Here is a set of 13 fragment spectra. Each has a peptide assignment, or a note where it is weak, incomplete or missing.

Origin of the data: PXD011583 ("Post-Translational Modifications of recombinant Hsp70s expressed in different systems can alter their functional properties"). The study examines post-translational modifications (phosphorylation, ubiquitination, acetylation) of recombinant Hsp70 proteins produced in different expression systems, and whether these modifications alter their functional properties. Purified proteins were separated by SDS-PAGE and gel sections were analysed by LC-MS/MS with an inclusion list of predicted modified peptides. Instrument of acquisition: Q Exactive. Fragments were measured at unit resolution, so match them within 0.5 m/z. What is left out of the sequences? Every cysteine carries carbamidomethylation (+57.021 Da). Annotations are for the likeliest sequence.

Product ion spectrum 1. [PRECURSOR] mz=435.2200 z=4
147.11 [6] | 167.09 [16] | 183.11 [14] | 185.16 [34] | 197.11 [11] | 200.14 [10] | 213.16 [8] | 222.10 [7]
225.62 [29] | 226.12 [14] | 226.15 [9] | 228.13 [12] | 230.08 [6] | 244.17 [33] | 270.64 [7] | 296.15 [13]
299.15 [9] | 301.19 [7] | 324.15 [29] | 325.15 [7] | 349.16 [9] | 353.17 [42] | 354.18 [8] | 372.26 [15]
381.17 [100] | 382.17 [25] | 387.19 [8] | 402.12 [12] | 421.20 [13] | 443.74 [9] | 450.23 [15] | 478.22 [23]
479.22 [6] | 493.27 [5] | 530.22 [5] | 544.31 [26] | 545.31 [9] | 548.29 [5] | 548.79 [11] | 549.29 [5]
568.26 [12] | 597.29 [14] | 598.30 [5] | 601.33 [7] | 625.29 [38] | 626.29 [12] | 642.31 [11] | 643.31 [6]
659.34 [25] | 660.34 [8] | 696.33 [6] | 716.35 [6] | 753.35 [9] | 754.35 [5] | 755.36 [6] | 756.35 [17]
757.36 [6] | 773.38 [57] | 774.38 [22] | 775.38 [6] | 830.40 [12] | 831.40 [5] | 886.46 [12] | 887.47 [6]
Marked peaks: none
Interpretation: unassigned

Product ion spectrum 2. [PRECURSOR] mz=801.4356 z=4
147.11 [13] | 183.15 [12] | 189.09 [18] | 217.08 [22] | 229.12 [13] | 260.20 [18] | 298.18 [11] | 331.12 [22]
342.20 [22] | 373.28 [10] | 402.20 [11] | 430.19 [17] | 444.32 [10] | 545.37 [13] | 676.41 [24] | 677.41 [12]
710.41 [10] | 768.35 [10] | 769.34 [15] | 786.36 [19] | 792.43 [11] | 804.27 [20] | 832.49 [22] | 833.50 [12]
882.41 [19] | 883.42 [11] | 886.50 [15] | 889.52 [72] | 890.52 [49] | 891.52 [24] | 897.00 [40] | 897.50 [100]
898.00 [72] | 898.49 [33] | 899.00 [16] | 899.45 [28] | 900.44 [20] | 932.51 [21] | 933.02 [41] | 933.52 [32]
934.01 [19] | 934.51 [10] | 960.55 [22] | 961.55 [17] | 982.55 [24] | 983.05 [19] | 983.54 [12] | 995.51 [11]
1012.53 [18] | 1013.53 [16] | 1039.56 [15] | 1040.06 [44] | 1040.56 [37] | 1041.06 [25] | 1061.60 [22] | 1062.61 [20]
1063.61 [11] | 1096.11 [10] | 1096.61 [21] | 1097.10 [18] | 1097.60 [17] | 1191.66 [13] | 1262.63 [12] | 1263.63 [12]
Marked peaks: none
Interpretation: no confident match

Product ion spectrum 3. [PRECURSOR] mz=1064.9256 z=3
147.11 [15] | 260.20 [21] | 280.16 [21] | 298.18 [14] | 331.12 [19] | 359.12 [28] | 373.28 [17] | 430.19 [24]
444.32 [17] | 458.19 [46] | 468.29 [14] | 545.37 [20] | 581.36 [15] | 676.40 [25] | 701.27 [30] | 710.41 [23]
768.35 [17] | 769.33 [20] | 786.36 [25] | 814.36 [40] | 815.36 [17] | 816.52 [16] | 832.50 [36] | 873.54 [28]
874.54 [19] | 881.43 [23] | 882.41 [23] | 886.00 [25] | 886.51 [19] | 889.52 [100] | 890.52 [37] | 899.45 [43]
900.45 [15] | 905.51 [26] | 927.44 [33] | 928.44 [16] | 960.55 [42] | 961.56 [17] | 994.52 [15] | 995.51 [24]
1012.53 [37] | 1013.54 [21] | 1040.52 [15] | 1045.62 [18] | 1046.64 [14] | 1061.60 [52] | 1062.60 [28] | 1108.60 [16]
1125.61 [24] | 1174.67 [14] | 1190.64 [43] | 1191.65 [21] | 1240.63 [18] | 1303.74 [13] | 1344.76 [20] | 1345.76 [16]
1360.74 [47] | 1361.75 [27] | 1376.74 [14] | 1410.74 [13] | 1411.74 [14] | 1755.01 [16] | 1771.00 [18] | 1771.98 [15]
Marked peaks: none
Interpretation: unidentified

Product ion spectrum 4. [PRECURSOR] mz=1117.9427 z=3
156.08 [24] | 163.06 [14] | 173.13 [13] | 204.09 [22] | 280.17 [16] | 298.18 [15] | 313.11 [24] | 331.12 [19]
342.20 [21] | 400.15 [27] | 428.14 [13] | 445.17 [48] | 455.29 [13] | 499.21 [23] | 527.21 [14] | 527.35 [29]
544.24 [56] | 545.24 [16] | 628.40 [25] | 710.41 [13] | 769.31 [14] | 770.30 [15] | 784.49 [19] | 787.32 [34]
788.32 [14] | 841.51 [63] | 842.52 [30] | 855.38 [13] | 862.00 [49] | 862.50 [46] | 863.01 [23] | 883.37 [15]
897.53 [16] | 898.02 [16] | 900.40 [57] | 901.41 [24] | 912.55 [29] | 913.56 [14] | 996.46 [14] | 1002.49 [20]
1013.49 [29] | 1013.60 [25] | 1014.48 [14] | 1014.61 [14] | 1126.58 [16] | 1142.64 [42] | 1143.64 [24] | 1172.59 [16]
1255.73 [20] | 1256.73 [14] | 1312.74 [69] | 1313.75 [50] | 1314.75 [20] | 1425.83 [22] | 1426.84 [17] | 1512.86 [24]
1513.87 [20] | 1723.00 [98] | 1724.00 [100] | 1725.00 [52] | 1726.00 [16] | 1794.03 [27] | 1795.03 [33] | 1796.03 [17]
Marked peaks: none
Interpretation: no peptide assigned

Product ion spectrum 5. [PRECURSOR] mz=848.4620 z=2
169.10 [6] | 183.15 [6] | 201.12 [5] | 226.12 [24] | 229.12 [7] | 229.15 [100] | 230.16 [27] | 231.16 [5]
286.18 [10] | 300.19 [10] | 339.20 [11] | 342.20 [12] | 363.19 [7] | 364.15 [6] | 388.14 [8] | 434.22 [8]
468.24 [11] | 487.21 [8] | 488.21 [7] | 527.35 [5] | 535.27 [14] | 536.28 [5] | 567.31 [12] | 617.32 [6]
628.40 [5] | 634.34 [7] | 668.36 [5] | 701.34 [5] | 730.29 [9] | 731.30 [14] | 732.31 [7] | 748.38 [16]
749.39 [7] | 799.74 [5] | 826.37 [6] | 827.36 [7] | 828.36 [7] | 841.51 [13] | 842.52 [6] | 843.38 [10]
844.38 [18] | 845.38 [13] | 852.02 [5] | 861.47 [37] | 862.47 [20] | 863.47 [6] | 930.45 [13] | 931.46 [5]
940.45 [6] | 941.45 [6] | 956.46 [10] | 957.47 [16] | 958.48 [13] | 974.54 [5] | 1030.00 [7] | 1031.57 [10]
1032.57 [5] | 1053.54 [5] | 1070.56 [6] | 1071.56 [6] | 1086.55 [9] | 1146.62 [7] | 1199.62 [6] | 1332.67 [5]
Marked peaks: none
Interpretation: unknown

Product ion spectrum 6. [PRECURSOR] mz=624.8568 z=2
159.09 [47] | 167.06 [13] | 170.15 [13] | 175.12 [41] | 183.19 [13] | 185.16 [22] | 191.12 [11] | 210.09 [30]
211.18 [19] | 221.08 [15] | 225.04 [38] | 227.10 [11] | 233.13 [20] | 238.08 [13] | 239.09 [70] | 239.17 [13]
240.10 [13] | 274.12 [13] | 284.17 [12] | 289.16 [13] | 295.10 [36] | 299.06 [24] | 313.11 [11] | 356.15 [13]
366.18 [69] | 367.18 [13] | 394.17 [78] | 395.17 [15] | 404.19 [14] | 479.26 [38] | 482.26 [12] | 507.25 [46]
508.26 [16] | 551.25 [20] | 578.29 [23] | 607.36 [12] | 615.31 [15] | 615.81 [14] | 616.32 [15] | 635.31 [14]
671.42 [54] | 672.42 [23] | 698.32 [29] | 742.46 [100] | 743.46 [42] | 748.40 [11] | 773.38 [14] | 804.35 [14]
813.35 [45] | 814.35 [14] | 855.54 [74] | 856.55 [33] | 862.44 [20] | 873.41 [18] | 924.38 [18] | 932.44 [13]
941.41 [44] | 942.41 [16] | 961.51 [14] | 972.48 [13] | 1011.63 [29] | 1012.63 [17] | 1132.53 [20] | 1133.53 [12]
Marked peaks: none
Interpretation: no confident match

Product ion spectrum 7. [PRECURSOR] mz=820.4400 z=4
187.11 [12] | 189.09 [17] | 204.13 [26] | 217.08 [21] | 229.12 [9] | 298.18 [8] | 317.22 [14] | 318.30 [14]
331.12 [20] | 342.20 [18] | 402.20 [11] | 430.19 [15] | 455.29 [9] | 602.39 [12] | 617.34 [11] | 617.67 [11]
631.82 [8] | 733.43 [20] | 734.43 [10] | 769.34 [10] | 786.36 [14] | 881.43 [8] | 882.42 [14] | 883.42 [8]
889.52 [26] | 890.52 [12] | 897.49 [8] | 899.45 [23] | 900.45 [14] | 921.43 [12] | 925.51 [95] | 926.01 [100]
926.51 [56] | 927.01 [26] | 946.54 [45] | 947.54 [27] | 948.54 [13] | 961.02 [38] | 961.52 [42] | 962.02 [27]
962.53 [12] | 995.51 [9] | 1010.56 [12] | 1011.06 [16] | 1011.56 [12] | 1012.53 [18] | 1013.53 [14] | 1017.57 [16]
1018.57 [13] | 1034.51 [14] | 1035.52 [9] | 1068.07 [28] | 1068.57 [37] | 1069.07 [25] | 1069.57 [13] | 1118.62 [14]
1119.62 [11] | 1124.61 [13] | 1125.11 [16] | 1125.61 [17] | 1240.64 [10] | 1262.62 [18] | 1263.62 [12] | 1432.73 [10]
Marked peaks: none
Interpretation: no peptide assigned

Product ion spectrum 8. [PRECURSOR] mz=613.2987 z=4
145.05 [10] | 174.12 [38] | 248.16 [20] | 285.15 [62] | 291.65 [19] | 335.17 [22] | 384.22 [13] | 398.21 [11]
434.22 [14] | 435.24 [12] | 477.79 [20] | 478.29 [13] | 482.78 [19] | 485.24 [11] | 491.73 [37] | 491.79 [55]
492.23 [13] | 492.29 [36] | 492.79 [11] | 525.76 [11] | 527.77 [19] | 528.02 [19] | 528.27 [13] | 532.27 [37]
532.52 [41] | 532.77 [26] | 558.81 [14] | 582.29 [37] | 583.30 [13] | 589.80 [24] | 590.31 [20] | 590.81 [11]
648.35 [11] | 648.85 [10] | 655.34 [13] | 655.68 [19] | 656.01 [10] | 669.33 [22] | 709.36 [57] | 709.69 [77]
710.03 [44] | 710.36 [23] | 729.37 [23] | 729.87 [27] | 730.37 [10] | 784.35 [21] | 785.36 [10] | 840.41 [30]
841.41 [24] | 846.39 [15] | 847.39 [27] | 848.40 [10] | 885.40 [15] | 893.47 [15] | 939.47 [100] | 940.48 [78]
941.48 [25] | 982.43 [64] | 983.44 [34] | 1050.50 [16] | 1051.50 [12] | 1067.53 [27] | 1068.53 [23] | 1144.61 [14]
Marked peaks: none
Interpretation: no reliable match

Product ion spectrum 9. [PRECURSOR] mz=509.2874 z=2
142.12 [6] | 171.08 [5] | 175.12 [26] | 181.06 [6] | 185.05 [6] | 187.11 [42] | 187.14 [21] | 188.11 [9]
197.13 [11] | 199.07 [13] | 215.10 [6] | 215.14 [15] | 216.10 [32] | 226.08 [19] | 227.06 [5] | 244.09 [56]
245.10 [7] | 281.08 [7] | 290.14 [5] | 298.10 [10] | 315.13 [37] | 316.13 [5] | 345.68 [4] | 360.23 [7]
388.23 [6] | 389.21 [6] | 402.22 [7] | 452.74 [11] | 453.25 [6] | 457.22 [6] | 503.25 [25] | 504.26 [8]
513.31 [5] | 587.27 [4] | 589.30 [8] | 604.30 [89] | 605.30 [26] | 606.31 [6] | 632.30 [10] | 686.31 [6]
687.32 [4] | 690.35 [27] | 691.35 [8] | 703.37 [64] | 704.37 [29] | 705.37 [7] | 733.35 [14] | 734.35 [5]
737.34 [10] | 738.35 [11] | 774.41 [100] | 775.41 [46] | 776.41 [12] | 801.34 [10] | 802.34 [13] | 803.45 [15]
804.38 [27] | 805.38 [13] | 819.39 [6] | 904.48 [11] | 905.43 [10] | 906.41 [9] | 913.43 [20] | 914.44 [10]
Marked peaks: none
Interpretation: no confident match

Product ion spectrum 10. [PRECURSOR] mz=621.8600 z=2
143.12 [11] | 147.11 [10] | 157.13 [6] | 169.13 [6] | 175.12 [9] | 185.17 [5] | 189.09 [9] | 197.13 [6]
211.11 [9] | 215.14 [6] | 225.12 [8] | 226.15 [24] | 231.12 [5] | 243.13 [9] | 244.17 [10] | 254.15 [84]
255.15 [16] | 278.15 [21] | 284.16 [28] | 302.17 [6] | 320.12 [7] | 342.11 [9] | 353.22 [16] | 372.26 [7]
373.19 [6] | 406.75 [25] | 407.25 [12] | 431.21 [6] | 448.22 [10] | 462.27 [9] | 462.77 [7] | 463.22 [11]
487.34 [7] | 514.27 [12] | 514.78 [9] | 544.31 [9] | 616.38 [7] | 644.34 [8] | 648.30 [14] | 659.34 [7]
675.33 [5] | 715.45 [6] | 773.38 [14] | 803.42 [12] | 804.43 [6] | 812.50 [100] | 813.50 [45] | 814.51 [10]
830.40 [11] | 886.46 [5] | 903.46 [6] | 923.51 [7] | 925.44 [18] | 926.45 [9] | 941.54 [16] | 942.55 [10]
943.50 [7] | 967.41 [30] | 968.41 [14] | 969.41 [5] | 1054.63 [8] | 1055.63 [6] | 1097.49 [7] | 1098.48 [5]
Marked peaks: none
Interpretation: none found

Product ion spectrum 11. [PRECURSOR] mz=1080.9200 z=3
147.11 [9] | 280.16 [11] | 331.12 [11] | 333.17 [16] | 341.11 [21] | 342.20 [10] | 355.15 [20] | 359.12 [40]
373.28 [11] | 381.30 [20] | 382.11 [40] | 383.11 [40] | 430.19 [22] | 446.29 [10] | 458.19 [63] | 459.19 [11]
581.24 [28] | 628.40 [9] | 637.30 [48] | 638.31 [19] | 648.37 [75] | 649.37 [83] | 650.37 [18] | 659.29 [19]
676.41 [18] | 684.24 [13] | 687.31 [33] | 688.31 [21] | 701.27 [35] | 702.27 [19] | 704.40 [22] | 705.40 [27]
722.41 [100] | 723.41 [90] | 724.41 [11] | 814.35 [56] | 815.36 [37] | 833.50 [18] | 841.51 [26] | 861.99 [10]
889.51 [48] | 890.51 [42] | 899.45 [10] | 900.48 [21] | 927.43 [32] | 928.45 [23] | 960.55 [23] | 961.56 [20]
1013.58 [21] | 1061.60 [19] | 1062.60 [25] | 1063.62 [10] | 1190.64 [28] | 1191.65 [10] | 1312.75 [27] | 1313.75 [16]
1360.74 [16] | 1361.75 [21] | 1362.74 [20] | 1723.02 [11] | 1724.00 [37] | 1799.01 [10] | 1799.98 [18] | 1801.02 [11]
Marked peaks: none
Interpretation: no peptide assigned

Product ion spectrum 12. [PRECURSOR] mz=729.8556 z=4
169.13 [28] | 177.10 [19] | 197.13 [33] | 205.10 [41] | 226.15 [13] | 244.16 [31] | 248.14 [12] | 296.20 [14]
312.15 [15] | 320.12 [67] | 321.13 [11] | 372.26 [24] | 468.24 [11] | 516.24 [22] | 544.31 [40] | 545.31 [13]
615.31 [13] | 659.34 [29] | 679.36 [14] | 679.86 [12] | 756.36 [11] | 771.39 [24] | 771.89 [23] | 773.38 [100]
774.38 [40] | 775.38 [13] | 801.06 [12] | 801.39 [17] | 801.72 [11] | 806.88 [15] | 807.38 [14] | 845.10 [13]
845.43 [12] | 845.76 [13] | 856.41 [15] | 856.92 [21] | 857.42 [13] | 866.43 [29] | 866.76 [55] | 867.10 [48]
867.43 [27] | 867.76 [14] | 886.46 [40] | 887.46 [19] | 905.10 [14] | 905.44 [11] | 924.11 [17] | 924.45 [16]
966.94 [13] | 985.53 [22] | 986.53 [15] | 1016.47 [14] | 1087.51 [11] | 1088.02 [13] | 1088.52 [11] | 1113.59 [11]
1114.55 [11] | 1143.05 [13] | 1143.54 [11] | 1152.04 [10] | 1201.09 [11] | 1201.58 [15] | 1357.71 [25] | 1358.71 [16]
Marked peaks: none
Interpretation: no reliable match

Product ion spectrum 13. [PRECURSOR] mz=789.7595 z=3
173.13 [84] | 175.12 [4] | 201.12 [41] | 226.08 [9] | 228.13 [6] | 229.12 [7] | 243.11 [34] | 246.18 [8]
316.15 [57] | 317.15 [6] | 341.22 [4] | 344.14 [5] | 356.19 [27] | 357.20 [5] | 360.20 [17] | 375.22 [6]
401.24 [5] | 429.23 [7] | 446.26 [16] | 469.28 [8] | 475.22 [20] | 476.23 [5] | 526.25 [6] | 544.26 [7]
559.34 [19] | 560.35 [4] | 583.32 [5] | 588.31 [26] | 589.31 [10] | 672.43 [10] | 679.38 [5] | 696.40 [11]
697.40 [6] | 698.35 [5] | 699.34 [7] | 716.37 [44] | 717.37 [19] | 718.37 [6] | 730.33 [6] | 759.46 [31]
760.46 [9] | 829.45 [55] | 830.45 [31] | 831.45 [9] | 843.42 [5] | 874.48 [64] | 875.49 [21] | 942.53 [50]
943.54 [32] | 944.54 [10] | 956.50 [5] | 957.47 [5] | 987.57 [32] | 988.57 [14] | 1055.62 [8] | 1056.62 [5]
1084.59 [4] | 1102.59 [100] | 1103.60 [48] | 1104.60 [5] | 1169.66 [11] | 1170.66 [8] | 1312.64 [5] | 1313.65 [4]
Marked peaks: none
Interpretation: no reliable match